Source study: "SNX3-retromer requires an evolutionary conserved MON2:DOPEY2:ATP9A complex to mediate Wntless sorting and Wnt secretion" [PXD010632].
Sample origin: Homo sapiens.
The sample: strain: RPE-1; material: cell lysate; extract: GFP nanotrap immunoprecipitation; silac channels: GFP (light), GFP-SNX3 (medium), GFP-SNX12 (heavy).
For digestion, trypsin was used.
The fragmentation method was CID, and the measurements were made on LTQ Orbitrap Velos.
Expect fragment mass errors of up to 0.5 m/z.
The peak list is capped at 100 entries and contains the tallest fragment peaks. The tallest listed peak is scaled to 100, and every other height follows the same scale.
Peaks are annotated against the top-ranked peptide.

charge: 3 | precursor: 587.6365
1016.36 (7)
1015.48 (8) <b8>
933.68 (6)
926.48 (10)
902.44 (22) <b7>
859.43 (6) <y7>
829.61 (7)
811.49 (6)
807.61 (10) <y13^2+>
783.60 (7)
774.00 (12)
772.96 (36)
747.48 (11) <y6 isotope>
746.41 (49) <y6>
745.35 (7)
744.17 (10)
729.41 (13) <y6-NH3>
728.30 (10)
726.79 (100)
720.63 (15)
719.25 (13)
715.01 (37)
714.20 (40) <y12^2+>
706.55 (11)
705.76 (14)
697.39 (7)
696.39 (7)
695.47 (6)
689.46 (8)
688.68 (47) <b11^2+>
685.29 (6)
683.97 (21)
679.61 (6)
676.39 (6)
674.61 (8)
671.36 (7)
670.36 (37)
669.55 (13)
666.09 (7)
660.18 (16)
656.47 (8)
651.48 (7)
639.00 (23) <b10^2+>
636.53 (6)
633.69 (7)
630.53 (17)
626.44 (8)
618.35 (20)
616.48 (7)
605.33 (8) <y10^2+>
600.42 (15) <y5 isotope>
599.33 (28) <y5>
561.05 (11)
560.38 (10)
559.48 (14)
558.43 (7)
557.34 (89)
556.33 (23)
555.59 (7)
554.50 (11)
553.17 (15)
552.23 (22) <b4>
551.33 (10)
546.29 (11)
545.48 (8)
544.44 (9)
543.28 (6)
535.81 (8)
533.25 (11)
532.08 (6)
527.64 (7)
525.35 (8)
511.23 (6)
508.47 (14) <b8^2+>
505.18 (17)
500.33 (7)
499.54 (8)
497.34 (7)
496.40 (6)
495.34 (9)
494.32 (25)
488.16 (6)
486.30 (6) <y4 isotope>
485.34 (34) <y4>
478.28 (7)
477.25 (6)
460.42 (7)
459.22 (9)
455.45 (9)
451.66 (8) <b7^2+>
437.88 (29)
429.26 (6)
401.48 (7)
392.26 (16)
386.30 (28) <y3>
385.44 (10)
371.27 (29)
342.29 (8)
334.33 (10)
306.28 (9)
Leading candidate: FWFAHNVLFNVSNR[Label:13C(6)15N(4)]
Probability: 99%
Alternatives: -
Modified residues: a heavy SILAC label on R14
Molecular formula: C78[13C]6H115N19[15N]4O19
Backbone bonds with an ion: 8 of 13
From protein: Ubiquitin carboxyl-terminal hydrolase 9X (USP9X, Q93008)
Location: 2086-2099
Taxon: Homo sapiens
Neutral mass: 1759.888 Da
Order not fixed by the main ion series: F3-A4, H5-V7, S12-R14